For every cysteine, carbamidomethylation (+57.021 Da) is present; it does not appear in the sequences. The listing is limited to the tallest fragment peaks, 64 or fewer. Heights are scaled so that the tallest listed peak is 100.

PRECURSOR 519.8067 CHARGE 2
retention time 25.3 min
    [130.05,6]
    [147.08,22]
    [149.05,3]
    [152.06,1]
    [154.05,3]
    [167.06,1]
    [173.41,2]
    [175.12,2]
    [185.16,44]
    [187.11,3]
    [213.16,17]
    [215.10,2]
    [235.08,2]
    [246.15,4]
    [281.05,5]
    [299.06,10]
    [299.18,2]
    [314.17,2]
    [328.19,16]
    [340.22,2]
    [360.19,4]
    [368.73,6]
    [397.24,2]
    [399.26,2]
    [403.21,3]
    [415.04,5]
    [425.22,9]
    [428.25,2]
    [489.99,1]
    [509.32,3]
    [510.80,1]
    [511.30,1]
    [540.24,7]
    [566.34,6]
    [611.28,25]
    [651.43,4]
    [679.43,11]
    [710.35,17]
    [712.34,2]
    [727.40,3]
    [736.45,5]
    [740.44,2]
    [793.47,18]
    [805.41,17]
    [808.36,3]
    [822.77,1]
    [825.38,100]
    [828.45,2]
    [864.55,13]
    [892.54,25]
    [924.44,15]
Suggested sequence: RAAPIGIGGVQ (confident)
Modifications: none
Precursor mass error: +0.6 ppm
Bond coverage: 7 of 10
From protein: Uncharacterized protein (FEAC_30370, A0A0D8FPM5)
Residues: 580-590
Protein's organism: Ferrimicrobium acidiphilum
Neutral mass: 1037.599 Da
Specificity: one end was not made by the enzyme
Order not shown by the fragments: R1-A3, P4-I5
Marked peaks:
m/z 130.05: y1-NH3
m/z 147.08: y1
m/z 246.15: y2
m/z 299.18: b3
m/z 340.22: b7++
m/z 360.19: y4
m/z 368.73: b8++
m/z 397.24: b9++
m/z 509.32: b5
m/z 510.80: precursor-H2O++
m/z 511.30: precursor-NH3++
m/z 566.34: b6
m/z 651.43: a7
m/z 679.43: b7
m/z 736.45: b8
m/z 740.44: y8
m/z 793.47: b9
m/z 864.55: a10
m/z 892.54: b10

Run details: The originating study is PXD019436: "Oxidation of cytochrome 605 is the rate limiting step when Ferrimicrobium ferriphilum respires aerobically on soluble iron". The sample derives from Ferrimicrobium acidiphilum DSM 19497. Proteins were digested with trypsin. Measured on Orbitrap Fusion (HCD).